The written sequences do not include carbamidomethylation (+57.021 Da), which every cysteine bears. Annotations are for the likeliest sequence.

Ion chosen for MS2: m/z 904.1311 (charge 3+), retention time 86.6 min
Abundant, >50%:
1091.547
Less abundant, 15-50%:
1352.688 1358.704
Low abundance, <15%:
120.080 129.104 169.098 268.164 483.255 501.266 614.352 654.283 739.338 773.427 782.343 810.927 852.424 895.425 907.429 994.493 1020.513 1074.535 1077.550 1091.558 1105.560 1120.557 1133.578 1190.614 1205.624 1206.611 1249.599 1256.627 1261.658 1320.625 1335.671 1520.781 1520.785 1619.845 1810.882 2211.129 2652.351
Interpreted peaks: 654.283 y5 | 782.343 y6 +Q | 895.425 y7 +L | 994.493 y8 +V | 1091.547 y9 +P | 1190.614 y10 +V | 1261.658 y11 +A | 1358.704 y12 +P | 1105.560 y19^2+ | 501.266 b5 | 614.352 b6 +L | 1077.550 b10 | 1205.624 b11 +Q | 1352.688 b12 +F | 1520.781 b14 +PA | 1619.845 b15 +V | 169.098 b2-18 | 483.255 b5-18 | 1335.671 b12-17 | 268.164 internal-PAV | 120.080 F immonium
Leading candidate: VSNTVLKYGDQFPAVPVLQYDNSR
Confidence: near certain
Modifications: none
Chemical formula: C122H188N32O38
Monoisotopic mass: 2709.3762 Da
Intensity explained: 81%
Bonds covered: 12 of 23
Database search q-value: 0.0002
Precursor neutral mass: 2709.371 Da
Residues whose order the peaks leave open: V1-V5, K7-D10, Y20-R24

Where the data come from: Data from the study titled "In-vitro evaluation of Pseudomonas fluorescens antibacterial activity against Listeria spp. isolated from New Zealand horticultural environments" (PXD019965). Sample source (organism): Pseudomonas fluorescens. Pseudomonas fluorescens isolates from an apple packhouse that inhibit Listeria on solid media were profiled by whole-cell lysate proteomics to compare secretion system proteins, especially the type VI secretion system, among strains. Four strains were analysed. Conditions of this sample: material: cells; medium: BHI broth; time: 24 h growth; extract: whole-cell lysate, tryptic digest. Proteins were digested with trypsin. Instrument = TripleTOF 6600.